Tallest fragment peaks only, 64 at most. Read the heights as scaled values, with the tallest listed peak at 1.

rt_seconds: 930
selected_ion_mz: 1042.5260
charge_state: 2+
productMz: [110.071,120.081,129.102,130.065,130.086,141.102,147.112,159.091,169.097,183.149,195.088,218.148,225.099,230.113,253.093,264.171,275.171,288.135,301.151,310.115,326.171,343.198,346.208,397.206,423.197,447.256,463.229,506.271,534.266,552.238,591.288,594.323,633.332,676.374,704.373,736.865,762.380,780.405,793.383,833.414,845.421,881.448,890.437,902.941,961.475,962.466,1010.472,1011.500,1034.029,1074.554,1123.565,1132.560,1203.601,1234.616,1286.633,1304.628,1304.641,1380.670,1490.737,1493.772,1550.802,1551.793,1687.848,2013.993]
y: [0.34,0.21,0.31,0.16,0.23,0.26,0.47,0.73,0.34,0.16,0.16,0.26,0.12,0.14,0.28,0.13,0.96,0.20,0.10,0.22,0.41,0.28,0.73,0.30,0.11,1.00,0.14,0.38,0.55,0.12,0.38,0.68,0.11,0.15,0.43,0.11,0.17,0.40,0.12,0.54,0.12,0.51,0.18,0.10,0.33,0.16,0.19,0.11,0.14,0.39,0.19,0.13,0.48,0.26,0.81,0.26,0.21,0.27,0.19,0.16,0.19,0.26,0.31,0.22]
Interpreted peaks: immonium H = 110.071 | immonium F = 120.081 | y1-H2O+ = 129.102 | y1-NH3+ = 130.086 | a2+ = 141.102 | y1+ = 147.112 | immonium W = 159.091 | b2+ = 169.097 | int HG = 195.088 | y2+ = 218.148 | int DH-CO = 225.099 | int TAG = 230.113 | int DH = 253.093 | b3-H2O+ = 264.171 | y3+ = 275.171 | int TW = 288.135 | int TAGA = 301.151 | int DHG = 310.115 | int PID = 326.171 | y4+ = 346.208 | b4+ = 397.206 | int IDHG = 423.197 | y5+ = 447.256 | int PIDH = 463.229 | a5+ = 506.271 | b5+ = 534.266 | b6+ = 591.288 | y6+ = 594.323 | int PIDHGL = 633.332 | a7+ = 676.374 | b7+ = 704.373 | b13-H2O++ = 736.865 | y7-H2O+ = 762.380 | y7+ = 780.405 | b8+ = 833.414 | y8+ = 881.448 | b9+ = 961.475 | b10+ = 1074.554 | y10+ = 1123.565 | b11+ = 1203.601 | y11-NH3+ = 1234.616 | b12-H2O+ = 1286.633 | b12+ = 1304.641 | y12+ = 1380.670 | b13+ = 1490.737 | y13+ = 1493.772 | y14+ = 1550.802 | y14+ isotope = 1551.793 | y15+ = 1687.848
Candidate: APIDHGLEQLETWFTAGAK
Estimated probability: 99%
Alternatives: nothing close
Elemental formula: C95H142N24O29; Calculated monoisotopic mass: 2083.0375 Da; Bond coverage: 16 of 18; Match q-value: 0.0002; Neutral mass: 2083.037 Da

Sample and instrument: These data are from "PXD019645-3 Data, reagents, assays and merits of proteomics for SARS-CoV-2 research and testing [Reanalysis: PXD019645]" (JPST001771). Sample details: material: cells. The peptides result from digestion with trypsin. The instrument in this experiment was Orbitrap Fusion Lumos.